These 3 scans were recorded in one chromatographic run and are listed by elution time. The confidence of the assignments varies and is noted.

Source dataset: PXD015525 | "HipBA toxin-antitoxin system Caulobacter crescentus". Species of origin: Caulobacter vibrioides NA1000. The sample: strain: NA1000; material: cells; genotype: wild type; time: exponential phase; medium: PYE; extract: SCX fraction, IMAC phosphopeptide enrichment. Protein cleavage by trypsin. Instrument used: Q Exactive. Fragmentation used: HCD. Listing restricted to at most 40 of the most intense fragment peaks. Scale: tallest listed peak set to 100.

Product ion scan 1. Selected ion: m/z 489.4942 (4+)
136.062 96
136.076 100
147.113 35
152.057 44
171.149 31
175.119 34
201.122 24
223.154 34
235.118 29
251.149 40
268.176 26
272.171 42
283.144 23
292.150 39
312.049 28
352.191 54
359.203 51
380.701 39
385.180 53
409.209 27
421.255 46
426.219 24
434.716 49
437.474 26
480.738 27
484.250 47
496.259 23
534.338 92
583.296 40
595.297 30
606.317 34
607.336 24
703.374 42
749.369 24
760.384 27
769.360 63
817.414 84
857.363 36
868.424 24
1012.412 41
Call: KRPYY[+79.9663]SIVVADSHSPR, probability 0.45 / KRPY[+79.9663]YSIVVADSHSPR, probability 0.45 / KRPYYS[+79.9663]IVVADSHSPR, probability 0.05
The doubt is over which residue is modified.
Organism: Caulobacter vibrioides
Assignments, taking the likeliest candidate:
136.062 96 ?
136.076 100 Imm-Y
147.113 35 ?
152.057 44 ?
171.149 31 ?
175.119 34 y1
201.122 24 ?
223.154 34 ?
235.118 29 ?
251.149 40 ?
268.176 26 b2-NH3
272.171 42 y2
283.144 23 y5-H2O^2
292.150 39 y5^2
312.049 28 ?
352.191 54 ?
359.203 51 y3
380.701 39 ?
385.180 53 y7^2
409.209 27 ?
421.255 46 ?
426.219 24 ?
434.716 49 y8^2
437.474 26 ?
480.738 27 ?
484.250 47 y9^2
496.259 23 y4
534.338 92 ?
583.296 40 y5
595.297 30 ?
606.317 34 ?
607.336 24 ?
703.374 42 ?
749.369 24 ?
760.384 27 ?
769.360 63 y7
817.414 84 ?
857.363 36 b6-H2O
868.424 24 y8
1012.412 41 ?

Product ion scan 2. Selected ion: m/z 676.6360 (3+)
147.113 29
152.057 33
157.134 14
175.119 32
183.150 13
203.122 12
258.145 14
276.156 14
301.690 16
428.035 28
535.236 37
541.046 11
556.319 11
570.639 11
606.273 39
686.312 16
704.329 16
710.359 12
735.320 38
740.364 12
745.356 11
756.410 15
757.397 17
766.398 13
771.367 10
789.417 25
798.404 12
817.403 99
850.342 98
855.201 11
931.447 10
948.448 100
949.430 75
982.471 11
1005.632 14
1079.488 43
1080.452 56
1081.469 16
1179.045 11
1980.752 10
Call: unassigned

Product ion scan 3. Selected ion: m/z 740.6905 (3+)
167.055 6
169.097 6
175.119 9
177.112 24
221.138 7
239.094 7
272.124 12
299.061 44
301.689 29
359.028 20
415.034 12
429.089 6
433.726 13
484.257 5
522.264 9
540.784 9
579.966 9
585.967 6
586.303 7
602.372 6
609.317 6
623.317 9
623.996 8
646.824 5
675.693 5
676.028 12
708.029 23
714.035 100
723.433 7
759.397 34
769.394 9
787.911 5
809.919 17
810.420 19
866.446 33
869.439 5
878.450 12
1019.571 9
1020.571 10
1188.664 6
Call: DGVLHT[+79.9663]PKPDCFLDGITRR, probability 0.90
Monoisotopic mass: 2219.0558 Da | Matched intensity: 24% | Backbone bonds with an ion: 7 of 18 | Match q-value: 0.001 | Organism: Caulobacter vibrioides | Order not fixed by the main ion series: D1-V3, L4-H5, P7-K8, P9-D10, C11-D14, G15-R18
Assignments:
167.055 6 ?
169.097 6 ?
175.119 9 y1
177.112 24 ?
221.138 7 ?
239.094 7 ?
272.124 12 b3
299.061 44 ?
301.689 29 y5^2
359.028 20 ?
415.034 12 ?
429.089 6 ?
433.726 13 ?
484.257 5 ?
522.264 9 b5
540.784 9 y9^2
579.966 9 ?
585.967 6 ?
586.303 7 ?
602.372 6 y5
609.317 6 ?
623.317 9 ?
623.996 8 ?
646.824 5 y11^2
675.693 5 ?
676.028 12 ?
708.029 23 precursor-H3PO4^3
714.035 100 ?
723.433 7 ?
759.397 34 y13^2
769.394 9 ?
787.911 5 ?
809.919 17 ?
810.420 19 ?
866.446 33 ?
869.439 5 y15-H3PO4^2
878.450 12 ?
1019.571 9 ?
1020.571 10 ?
1188.664 6 ?